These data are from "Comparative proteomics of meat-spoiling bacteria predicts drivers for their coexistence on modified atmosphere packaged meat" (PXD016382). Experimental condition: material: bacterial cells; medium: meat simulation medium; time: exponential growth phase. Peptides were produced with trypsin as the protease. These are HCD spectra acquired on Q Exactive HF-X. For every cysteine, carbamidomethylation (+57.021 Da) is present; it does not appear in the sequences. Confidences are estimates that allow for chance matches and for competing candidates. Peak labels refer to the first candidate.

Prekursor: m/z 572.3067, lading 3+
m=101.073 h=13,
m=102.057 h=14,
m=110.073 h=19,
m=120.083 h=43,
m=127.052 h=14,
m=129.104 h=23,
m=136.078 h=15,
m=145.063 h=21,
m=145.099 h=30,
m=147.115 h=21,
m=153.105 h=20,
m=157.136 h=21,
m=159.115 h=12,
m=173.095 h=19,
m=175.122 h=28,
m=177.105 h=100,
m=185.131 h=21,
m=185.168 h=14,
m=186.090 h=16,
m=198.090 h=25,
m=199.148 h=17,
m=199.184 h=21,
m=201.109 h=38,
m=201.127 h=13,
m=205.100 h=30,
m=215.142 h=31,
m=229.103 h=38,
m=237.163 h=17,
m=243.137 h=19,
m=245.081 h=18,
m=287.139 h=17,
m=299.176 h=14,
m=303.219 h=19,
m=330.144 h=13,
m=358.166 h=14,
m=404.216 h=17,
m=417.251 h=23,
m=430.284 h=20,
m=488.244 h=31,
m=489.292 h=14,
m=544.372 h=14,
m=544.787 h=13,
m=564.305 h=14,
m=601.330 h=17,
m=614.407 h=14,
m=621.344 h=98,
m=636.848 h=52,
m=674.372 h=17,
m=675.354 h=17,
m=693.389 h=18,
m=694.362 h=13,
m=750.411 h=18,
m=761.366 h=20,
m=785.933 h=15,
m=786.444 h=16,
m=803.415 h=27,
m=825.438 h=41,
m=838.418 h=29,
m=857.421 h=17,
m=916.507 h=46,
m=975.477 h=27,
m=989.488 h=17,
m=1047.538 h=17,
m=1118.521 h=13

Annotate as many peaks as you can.
175.122 [y1+] | 303.219 [y2+] | 675.354 [y6+] | 838.418 [y7+] | 975.477 [y8+] | 488.244 [y8++] | 544.787 [y9++] | 601.330 [y10++] | 636.848 [y11++] | 693.389 [y12++] | 750.411 [y13++] | 785.933 [y14++] | 145.063 [b1+] | 330.144 [b3+] | 198.090 [b2-H2O+] | 299.176 [int(ANI)] | 102.057 [immonium E] | 110.073 [immonium H] | 136.078 [immonium Y]

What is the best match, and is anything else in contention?
[+43.0058]-TANIALIHYADGEKR
Estimated confidence: 85%

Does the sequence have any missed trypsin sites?
Yes: after K14 (1 in all).

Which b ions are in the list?
b1 and b3.